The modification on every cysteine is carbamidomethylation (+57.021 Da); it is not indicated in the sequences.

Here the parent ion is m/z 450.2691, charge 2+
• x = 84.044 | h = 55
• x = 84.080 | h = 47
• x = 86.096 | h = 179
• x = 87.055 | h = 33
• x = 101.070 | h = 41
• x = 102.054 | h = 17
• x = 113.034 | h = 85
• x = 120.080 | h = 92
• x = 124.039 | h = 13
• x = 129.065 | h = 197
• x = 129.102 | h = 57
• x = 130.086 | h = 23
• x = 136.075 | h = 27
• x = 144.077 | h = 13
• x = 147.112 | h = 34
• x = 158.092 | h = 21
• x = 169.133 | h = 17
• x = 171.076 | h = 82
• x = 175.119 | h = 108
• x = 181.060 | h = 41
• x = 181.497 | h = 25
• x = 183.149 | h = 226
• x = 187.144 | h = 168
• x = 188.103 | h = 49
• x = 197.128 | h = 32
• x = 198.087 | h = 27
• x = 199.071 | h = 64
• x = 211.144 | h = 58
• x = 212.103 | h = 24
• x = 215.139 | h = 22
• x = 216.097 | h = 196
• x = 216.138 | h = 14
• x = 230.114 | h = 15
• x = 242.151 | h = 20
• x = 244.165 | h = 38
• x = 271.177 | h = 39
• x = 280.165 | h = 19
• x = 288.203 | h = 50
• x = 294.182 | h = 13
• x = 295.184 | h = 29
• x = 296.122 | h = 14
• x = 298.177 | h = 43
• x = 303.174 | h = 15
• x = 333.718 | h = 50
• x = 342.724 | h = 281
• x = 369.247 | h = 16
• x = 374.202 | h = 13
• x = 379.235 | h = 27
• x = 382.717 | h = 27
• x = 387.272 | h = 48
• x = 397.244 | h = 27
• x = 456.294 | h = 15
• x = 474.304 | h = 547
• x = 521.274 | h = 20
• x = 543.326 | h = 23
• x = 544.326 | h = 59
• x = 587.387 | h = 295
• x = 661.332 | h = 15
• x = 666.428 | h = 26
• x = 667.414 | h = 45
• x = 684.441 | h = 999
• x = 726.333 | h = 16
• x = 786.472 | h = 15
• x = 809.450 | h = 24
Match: TNPLSVLR
Match confidence: near certain
Calculated mass: 898.5236 Da | Error: +0.0 ppm | Bonds covered: 6 of 7 | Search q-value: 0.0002
Ion assignments:
• x = 84.044 | h = 55 | ion = ?
• x = 84.080 | h = 47 | ion = ?
• x = 86.096 | h = 179 | ion = L/I immonium
• x = 87.055 | h = 33 | ion = N immonium
• x = 101.070 | h = 41 | ion = ?
• x = 102.054 | h = 17 | ion = ?
• x = 113.034 | h = 85 | ion = ?
• x = 120.080 | h = 92 | ion = ?
• x = 124.039 | h = 13 | ion = ?
• x = 129.065 | h = 197 | ion = ?
• x = 129.102 | h = 57 | ion = ?
• x = 130.086 | h = 23 | ion = ?
• x = 136.075 | h = 27 | ion = ?
• x = 144.077 | h = 13 | ion = ?
• x = 147.112 | h = 34 | ion = ?
• x = 158.092 | h = 21 | ion = y1-NH3
• x = 169.133 | h = 17 | ion = ?
• x = 171.076 | h = 82 | ion = ?
• x = 175.119 | h = 108 | ion = y1
• x = 181.060 | h = 41 | ion = ?
• x = 181.497 | h = 25 | ion = ?
• x = 183.149 | h = 226 | ion = int. PL-CO
• x = 187.144 | h = 168 | ion = ?
• x = 188.103 | h = 49 | ion = a2
• x = 197.128 | h = 32 | ion = ?
• x = 198.087 | h = 27 | ion = b2-H2O
• x = 199.071 | h = 64 | ion = b2-NH3
• x = 211.144 | h = 58 | ion = int. PL
• x = 212.103 | h = 24 | ion = int. NP
• x = 215.139 | h = 22 | ion = ?
• x = 216.097 | h = 196 | ion = b2
• x = 216.138 | h = 14 | ion = ?
• x = 230.114 | h = 15 | ion = ?
• x = 242.151 | h = 20 | ion = ?
• x = 244.165 | h = 38 | ion = ?
• x = 271.177 | h = 39 | ion = y2-NH3
• x = 280.165 | h = 19 | ion = int. PLS-H2O
• x = 288.203 | h = 50 | ion = y2
• x = 294.182 | h = 13 | ion = ?
• x = 295.184 | h = 29 | ion = ?
• x = 296.122 | h = 14 | ion = b3-NH3
• x = 298.177 | h = 43 | ion = int. PLS
• x = 303.174 | h = 15 | ion = ?
• x = 333.718 | h = 50 | ion = y6-H2O²⁺
• x = 342.724 | h = 281 | ion = y6²⁺
• x = 369.247 | h = 16 | ion = ?
• x = 374.202 | h = 13 | ion = ?
• x = 379.235 | h = 27 | ion = ?
• x = 382.717 | h = 27 | ion = ?
• x = 387.272 | h = 48 | ion = y3
• x = 397.244 | h = 27 | ion = int. PLSV
• x = 456.294 | h = 15 | ion = y4-H2O
• x = 474.304 | h = 547 | ion = y4
• x = 521.274 | h = 20 | ion = ?
• x = 543.326 | h = 23 | ion = ?
• x = 544.326 | h = 59 | ion = ?
• x = 587.387 | h = 295 | ion = y5
• x = 661.332 | h = 15 | ion = ?
• x = 666.428 | h = 26 | ion = y6-H2O
• x = 667.414 | h = 45 | ion = y6-NH3
• x = 684.441 | h = 999 | ion = y6
• x = 726.333 | h = 16 | ion = ?
• x = 786.472 | h = 15 | ion = ?
• x = 809.450 | h = 24 | ion = ?

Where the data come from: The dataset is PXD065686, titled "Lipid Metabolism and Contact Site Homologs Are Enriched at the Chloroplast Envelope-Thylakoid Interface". Species sampled: Lathyrus oleraceus. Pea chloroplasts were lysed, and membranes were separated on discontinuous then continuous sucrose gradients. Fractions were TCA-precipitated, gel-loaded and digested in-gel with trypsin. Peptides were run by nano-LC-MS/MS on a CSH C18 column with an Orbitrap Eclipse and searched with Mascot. Protease: trypsin. Instrument = Orbitrap Eclipse.